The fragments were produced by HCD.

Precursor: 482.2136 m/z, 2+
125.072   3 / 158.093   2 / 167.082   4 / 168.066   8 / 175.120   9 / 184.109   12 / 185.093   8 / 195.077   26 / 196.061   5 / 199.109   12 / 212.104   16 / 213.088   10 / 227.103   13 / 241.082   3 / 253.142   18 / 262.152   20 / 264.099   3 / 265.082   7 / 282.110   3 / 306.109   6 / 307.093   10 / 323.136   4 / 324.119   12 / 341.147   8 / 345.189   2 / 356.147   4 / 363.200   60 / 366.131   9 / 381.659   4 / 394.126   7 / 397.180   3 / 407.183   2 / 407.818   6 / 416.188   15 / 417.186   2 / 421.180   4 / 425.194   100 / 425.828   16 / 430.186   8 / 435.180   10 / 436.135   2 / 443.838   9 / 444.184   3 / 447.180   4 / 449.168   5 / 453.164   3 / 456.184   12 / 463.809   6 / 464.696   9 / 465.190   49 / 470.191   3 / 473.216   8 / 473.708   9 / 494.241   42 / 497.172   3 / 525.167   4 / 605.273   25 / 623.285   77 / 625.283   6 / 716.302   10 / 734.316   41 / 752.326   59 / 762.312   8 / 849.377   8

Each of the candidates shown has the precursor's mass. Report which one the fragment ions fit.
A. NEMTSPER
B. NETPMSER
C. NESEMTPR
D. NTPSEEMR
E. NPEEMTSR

The answer is NPEEMTSR, option E. Matching b and y ions: 3 for A, 3 for B, 3 for C, 3 for D and 11 for E.

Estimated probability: 99%
Peak identities: 175.120 -> y(1) +R, 262.152 -> y(2) +S, 363.200 -> y(3) +T, 494.241 -> y(4) +M, 623.285 -> y(5) +E, 752.326 -> y(6) +E, 849.377 -> y(7) +P, 425.194 -> y(7) 2+, 212.104 -> b(2) +NP, 341.147 -> b(3) +E, 470.191 -> b(4) +E, 158.093 -> y(1)-NH3, 345.189 -> y(3)-H2O, 605.273 -> y(5)-H2O, 734.316 -> y(6)-H2O, 416.188 -> y(7)-H2O 2+, 195.077 -> b(2)-NH3, 323.136 -> b(3)-H2O, 324.119 -> b(3)-NH3, 453.164 -> b(4)-NH3, 184.109 -> a(2), 199.109 -> int. PE-CO, 227.103 -> int. PE, 356.147 -> int. PEE, 449.168 -> int. EMTS